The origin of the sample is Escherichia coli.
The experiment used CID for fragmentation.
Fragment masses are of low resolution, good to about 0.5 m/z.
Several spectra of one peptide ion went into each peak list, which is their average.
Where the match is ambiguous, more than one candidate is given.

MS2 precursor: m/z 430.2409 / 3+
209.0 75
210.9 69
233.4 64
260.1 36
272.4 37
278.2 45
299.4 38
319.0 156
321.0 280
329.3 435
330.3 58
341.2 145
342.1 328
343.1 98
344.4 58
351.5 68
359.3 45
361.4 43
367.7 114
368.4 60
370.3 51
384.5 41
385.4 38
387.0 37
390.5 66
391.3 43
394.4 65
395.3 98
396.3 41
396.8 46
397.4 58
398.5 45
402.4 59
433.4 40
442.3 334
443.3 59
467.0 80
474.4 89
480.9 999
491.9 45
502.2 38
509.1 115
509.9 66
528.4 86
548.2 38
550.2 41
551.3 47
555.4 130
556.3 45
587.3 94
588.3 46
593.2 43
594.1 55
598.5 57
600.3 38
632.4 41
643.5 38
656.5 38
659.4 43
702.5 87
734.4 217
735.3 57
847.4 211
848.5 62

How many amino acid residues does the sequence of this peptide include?
Residues: 11.

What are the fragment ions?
{"b8++": 480.9, "y3": 329.3, "y4": 442.3, "b6": 734.4, "b7": 847.4, "y5": 555.4, "b6++": 367.7, "b5": 587.3, "y6": 702.5, "b7 isotope": 848.5, "y4 isotope": 443.3, "b6 isotope": 735.3, "b5 isotope": 588.3, "y5 isotope": 556.3, "y5++": 278.2}

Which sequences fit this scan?
M(+15.99)TQPLFLIGPR [firm]

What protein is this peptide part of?
Shikimate kinase 2 (aroL, P0A6E1), residues 1 to 11.